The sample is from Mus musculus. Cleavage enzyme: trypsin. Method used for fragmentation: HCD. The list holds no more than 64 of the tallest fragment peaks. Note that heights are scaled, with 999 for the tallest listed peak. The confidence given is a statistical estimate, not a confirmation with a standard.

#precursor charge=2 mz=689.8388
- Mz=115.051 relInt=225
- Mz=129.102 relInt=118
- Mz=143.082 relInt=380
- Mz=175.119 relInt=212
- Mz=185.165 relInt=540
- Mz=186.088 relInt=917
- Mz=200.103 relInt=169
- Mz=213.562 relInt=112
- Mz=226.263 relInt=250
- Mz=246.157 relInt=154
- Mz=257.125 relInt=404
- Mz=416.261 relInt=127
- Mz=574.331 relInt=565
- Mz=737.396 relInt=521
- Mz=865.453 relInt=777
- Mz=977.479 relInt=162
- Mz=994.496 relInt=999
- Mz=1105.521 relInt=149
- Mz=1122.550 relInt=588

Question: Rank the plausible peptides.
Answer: [+43.0058]-AAAQEQYSAAVAR - probable, 85%

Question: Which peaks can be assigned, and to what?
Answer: 115.051 is b1; 143.082 is internal AA; 175.119 is y1; 186.088 is b2; 200.103 is internal AQ; 246.157 is y2; 257.125 is b3; 416.261 is y4; 574.331 is y6; 737.396 is y7; 865.453 is y8; 977.479 is y9-17; 994.496 is y9; 1105.521 is y10-17; 1122.550 is y10

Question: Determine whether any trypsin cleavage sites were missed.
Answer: No site was missed.

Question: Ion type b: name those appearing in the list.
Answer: b1, b2 and b3.